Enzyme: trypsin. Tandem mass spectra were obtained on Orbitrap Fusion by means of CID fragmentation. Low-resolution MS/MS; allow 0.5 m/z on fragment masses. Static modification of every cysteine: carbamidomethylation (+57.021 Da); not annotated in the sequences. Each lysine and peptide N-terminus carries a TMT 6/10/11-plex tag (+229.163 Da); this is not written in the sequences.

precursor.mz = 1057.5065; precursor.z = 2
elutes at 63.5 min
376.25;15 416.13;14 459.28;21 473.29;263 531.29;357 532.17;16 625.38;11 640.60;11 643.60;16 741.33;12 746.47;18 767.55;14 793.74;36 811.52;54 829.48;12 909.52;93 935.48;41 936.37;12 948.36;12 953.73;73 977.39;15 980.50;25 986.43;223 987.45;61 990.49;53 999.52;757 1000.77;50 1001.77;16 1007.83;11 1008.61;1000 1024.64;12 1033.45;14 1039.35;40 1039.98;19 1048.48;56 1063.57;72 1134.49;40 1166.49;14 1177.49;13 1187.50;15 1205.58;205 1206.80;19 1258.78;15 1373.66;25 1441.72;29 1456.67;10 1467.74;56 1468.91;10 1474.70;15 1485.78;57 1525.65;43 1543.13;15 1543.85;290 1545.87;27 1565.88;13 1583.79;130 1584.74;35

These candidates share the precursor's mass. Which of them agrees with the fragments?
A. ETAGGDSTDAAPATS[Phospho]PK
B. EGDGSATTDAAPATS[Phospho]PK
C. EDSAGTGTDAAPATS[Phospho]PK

Answer: B (EGDGSATTDAAPATS[Phospho]PK). Match counts for b and y ions: 15 for A, 17 for B and 13 for C.

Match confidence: 98%
Annotated peaks: y2 473.29, y6 909.52, y7 980.50, y14 1583.79, b3 531.29, b9 1063.57, b10 1134.49, b11 1205.58, b13 1373.66, b14 1474.70, y6-H3PO4 811.52, y8-H3PO4 953.73, y14-H3PO4 1485.78, b15-H3PO4 1543.85, p-H3PO4^2 1008.61, p-H2O^2 1048.48, b3 13C 532.17, y14 13C 1584.74